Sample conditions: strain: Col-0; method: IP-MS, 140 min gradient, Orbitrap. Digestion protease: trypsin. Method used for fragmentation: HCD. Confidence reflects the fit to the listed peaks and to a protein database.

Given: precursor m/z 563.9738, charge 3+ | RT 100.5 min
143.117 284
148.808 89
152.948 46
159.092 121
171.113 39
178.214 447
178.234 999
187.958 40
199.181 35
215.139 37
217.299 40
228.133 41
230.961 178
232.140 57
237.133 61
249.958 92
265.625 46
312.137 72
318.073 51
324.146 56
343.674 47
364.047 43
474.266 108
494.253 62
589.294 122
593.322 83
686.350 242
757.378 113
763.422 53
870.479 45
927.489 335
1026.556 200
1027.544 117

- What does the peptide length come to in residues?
  Length: 16 residues.

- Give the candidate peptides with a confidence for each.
  GIGIWHVGLAPDLEGR, near certain, 99%

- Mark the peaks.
  143.117  a2
159.092  immonium W
171.113  b2
228.133  b3
232.140  y2
237.133  internal HV
324.146  internal WH
343.674  y6²⁺
474.266  y4
494.253  internal GIWH
589.294  y5
686.350  y6
757.378  y7
763.422  b7
870.479  y8
927.489  y9
1026.556  y10

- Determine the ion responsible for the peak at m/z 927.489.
  The ion y9 accounts for m/z 927.489: the last 9 residues (GLAPDLEGR), charge 1+.

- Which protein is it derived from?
  Protein SEH1 (SEH1, Q93VR9), residues 252 to 267; number of other genes with the same peptide: 3.

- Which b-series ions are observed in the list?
  b2, b3 and b7.

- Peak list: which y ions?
  y2, y4, y5, y6, y7, y8, y9 and y10.